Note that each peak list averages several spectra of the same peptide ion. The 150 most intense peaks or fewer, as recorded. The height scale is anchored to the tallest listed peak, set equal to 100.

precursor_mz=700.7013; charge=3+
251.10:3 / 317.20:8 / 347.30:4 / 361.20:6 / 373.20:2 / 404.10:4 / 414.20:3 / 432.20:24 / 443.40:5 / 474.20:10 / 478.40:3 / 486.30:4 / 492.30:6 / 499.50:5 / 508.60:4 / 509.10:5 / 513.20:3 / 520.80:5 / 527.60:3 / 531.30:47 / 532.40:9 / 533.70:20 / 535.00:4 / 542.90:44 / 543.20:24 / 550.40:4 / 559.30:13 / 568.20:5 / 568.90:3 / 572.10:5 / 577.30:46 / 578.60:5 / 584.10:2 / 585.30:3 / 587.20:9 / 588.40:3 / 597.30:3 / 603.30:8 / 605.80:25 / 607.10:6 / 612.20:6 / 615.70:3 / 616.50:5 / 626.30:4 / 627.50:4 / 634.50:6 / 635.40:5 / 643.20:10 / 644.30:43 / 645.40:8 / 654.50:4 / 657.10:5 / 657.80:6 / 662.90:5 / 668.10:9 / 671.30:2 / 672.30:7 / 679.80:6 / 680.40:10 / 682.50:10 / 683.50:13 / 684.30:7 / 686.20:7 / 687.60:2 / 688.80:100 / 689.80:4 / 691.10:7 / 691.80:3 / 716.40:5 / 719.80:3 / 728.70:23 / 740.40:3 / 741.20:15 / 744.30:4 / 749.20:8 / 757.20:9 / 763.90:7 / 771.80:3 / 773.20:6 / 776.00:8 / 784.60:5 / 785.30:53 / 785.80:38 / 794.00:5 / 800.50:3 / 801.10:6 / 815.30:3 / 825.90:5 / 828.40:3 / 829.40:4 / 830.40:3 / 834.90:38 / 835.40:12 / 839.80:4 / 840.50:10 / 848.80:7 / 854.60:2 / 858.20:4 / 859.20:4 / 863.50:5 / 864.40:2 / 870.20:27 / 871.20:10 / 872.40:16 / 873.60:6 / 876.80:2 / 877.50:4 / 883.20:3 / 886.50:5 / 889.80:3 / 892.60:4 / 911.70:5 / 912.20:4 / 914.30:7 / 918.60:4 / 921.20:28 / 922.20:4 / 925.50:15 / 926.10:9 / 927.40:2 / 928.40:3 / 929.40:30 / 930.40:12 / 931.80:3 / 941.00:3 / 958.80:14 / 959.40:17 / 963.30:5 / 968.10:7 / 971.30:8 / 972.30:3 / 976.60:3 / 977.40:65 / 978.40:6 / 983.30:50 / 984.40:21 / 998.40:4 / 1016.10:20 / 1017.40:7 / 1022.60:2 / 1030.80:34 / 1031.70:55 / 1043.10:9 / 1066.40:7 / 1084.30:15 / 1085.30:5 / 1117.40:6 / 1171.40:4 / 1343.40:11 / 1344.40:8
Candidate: C(+39.99)INKLEEITSGDLIVDGLK, probability 99%
Modifications: cyclised carbamidomethylation on C1
Matched intensity: 47%
Cleavages seen: 14 of 18
Taxon: Escherichia coli
Residues the ladder does not order: C1-L5
Annotation: y3 317.20, y4 432.20, y5 531.30, y5 isotope 532.40, b9-18^2+ 533.70, b9^2+ 542.90, y11^2+ 559.30, y16^3+ or b10-18^2+ 577.30, b11-18^2+ 605.80, b5 612.20, y6 644.30, y6 isotope 645.40, y13^2+ 680.40, b13^2+ 728.70, b6 741.20, y7 757.20, b14^2+ 785.30, b15^2+ 834.90, b7 870.20, b7 isotope 871.20, y8 872.40, y8 isotope 873.60, b17^2+ 921.20, y9 929.40, y9 isotope 930.40, b18^2+ 977.40, b8 983.30, b8 isotope 984.40, b9 1084.30, b9 isotope 1085.30, b10 1171.40, b12 1343.40, b12 isotope 1344.40

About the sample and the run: The sample was obtained from Escherichia coli. Precursors were fragmented using CID. Expect fragment mass errors of up to 0.5 m/z.